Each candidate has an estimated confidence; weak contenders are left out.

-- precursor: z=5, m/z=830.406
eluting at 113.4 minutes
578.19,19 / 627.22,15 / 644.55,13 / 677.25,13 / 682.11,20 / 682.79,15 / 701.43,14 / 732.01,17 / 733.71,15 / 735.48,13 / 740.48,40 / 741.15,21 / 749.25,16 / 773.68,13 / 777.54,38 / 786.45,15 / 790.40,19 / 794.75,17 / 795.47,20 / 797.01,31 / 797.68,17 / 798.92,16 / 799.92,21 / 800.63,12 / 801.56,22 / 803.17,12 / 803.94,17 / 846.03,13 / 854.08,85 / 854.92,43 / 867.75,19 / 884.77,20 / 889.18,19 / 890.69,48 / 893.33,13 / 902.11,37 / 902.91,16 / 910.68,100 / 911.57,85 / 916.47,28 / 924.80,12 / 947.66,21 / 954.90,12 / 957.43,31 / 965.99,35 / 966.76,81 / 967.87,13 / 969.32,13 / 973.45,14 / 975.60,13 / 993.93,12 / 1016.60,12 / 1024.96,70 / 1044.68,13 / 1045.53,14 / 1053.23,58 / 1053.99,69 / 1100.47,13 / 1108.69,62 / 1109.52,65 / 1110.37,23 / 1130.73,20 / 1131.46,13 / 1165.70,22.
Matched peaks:
y6	735.48
y14^2	797.01
y15^2 +N	854.08
y16^2 +L	910.68
y18^2 +DI	1024.96
y19^2 +G	1053.23
y20^2 +L	1109.52
b5	578.19
b10^2	627.22
b13^2 +PFT	799.92
b15^2 +GF	902.11
b19^2	1108.69
b16^2 or y26^3	965.99
Ranking:
#1 LM(ox)SDDW(ox)STERPFTGFQLGDILNIQAEVSTENHVPLR (0.25)
#2 LM(ox)SDDWSTERP(ox)FTGFQLGDILNIQAEVSTENHVPLR (0.10)
Precursor neutral mass: 4146.994 Da

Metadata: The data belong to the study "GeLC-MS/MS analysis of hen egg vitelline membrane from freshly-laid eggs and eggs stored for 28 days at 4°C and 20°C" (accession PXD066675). The sample was taken from Gallus gallus. Sample conditions: strain: Lohmann Tradition laying hens; material: egg vitelline membrane; time: 0 days (freshly laid); treatment: none (freshly laid). The proteins had been digested by trypsin. Data acquired on LTQ Orbitrap Velos. Fragment masses are of low resolution, good to about 0.5 m/z.